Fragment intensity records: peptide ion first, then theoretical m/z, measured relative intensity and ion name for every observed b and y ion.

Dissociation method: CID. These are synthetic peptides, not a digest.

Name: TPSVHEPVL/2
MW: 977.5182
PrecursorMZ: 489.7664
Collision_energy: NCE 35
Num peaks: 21
199.108 5 b2
231.170 2 y2
261.637 1 b5^2
286.140 1 b3
326.158 1 b6^2
328.223 9 y3
347.200 1 y6^2
374.685 14 b7^2
385.208 1 b4
390.716 2 y7^2
424.219 100 b8^2
439.243 17 y8^2
457.266 4 y4
522.267 3 b5
594.325 2 y5
651.310 13 b6
693.393 1 y6
748.362 3 b7
780.425 8 y7
847.431 22 b8
877.478 1 y8

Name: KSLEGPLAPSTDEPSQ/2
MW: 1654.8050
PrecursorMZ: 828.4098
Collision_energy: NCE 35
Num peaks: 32
234.108 1 y2
329.218 1 b3
331.161 12 y3
458.261 4 b4
460.204 1 y4
515.282 2 b5
541.298 1 b11^2
575.231 1 y5
598.812 1 b12^2
612.335 1 b6
663.333 1 b13^2
676.278 2 y6
711.859 1 b14^2
725.419 13 b7
755.375 5 b15^2
763.310 1 y7
796.456 100 b8
860.363 98 y8
893.509 1 b9
931.400 13 y9
980.541 3 b10
1044.484 1 y10
1081.589 3 b11
1141.537 3 y11
1196.616 5 b12
1198.559 8 y12
1325.658 34 b13
1327.601 3 y13
1422.711 1 b14
1440.685 1 y14
1509.743 2 b15
1527.717 1 y15

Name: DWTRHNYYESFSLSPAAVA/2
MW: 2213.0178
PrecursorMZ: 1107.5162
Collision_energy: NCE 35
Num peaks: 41
331.198 1 y4
403.161 2 b3
428.250 8 y5
515.282 7 y6
559.262 2 b4
628.366 1 y7
633.270 3 b9^2
676.786 4 b10^2
696.321 5 b5
715.398 3 y8
750.321 2 b11^2
793.837 4 b12^2
810.364 5 b6
828.389 2 y15^2
850.379 4 b13^2
862.467 3 y9
893.895 21 b14^2
906.439 3 y16^2
942.421 7 b15^2
949.499 5 y10
956.963 3 y17^2
973.427 13 b7
977.940 15 b16^2
1013.458 63 b17^2
1050.003 19 y18^2
1062.992 100 b18^2
1136.491 6 b8
1241.605 1 y12
1265.533 11 b9
1352.565 4 b10
1404.668 2 y13
1499.634 11 b11
1518.711 1 y14
1586.666 2 b12
1655.770 1 y15
1699.750 16 b13
1786.782 14 b14
1811.871 1 y16
1883.835 1 b15
1912.919 1 y17
1954.872 1 b16

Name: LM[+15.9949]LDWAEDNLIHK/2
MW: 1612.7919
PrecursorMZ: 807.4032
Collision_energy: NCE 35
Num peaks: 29
261.127 17 b2
284.172 16 y2
370.208 1 y6^2
374.211 9 b3
397.256 11 y3
470.248 2 y8^2
489.238 25 b4
510.340 10 y4
563.288 7 y9^2
620.801 5 y10^2
624.383 41 y5
675.317 24 b5
677.344 52 y11^2
734.350 22 b12^2
739.410 40 y6
746.354 27 b6
750.861 28 y12^2
868.452 56 y7
875.397 12 b7
939.489 100 y8
990.424 22 b8
1104.467 6 b9
1125.569 88 y9
1217.551 14 b10
1240.596 49 y10
1330.635 17 b11
1353.680 64 y11
1467.694 15 b12
1500.715 1 y12

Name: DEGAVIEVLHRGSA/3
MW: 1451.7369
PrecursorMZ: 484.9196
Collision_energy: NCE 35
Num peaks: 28
177.087 1 y2
234.108 1 y3
245.077 18 b2
264.138 1 y5^2
302.098 5 b3
320.680 1 y6^2
370.214 2 y7^2
373.135 5 b4
390.210 1 y4
434.735 4 y8^2
472.204 3 b5
491.277 7 y9^2
527.268 2 y5
532.275 1 b10^2
540.812 36 y10^2
576.330 9 y11^2
585.288 1 b6
604.841 100 y12^2
610.325 1 b11^2
640.353 2 y6
669.362 1 y13^2
682.352 2 b13^2
714.330 1 b7
739.421 1 y7
813.399 1 b8
868.464 1 y8
926.483 1 b9
981.548 1 y9

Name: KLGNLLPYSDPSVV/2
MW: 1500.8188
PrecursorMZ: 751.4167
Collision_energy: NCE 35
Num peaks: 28
217.155 1 y2
242.186 1 b2
299.208 1 b3
304.187 1 y3
401.239 14 y4
413.251 1 b4
450.271 1 b8^2
516.266 3 y5
526.335 10 b5
551.301 1 b10^2
599.827 1 b11^2
603.298 2 y6
639.419 100 b6
643.343 5 b12^2
692.877 49 b13^2
736.472 2 b7
766.362 1 y7
863.415 78 y8
899.535 7 b8
976.499 7 y9
986.567 7 b9
1089.583 1 y10
1101.594 26 b10
1198.647 1 b11
1203.626 1 y11
1260.647 1 y12
1285.679 4 b12
1384.747 1 b13

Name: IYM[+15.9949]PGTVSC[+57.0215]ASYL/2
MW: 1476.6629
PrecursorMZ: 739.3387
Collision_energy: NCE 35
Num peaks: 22
277.155 1 b2
295.165 3 y2
382.197 3 y3
424.190 14 b3
453.234 2 y4
521.243 1 b4
578.264 5 b5
613.265 3 y5
679.312 17 b6
700.297 99 y6
778.380 100 b7
799.365 17 y7
865.412 4 b8
900.413 4 y8
957.435 1 y9
1025.443 4 b9
1054.487 41 y10
1096.480 5 b10
1183.512 8 b11
1201.523 1 y11
1346.576 2 b12
1364.586 1 y12

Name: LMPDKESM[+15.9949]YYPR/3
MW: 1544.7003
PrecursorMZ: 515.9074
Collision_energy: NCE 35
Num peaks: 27
175.119 1 y1
218.121 1 y3^2
245.132 15 b2
272.172 1 y2
293.157 1 b5^2
342.185 1 b3
373.171 1 y5^2
401.194 1 b7^2
457.212 1 b4
481.208 1 y7^2
545.255 1 y8^2
556.244 1 b9^2
585.307 1 b5
598.298 1 y4
602.769 1 y9^2
637.775 1 b10^2
651.295 100 y10^2
686.302 1 b11^2
714.349 1 b6
716.815 1 y11^2
745.334 1 y5
801.381 2 b7
832.366 1 y6
948.417 1 b8
961.408 1 y7
1111.480 1 b9
1274.543 1 b10

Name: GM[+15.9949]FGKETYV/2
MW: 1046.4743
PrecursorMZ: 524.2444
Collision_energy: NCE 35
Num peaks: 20
205.064 13 b2
269.128 1 b5^2
281.150 20 y2
320.171 1 y5^2
352.133 10 b3
382.197 4 y3
384.173 2 b7^2
409.154 4 b4
422.216 4 y7^2
465.705 100 b8^2
495.734 5 y8^2
511.240 3 y4
537.249 7 b5
639.335 2 y5
666.292 5 b6
696.356 22 y6
767.339 31 b7
843.425 47 y7
930.403 64 b8
990.460 1 y8

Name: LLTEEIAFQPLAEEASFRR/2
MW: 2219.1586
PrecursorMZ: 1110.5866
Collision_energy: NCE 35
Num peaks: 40
328.223 1 b3
331.220 1 y2
457.266 2 b4
478.288 2 y3
565.320 6 y4
586.308 15 b5
588.312 6 y10^2
636.358 33 y5
652.341 3 y11^2
699.392 6 b6
725.875 12 y12^2
761.394 21 y13^2
765.400 27 y6
770.429 9 b7
817.936 100 y14^2
882.457 80 y15^2
894.443 5 y7
917.498 8 b8
946.979 18 y16^2
965.480 9 y8
997.503 27 y17^2
1023.531 3 b18^2
1045.556 15 b9
1054.045 10 y18^2
1078.564 5 y9
1142.609 3 b10
1175.617 43 y10
1255.693 1 b11
1303.675 11 y11
1326.730 1 b12
1450.744 12 y12
1455.773 3 b13
1521.781 10 y13
1584.816 4 b14
1634.865 3 y14
1655.853 1 b15
1742.885 1 b16
1763.907 2 y15
1889.953 1 b17
1993.998 1 y17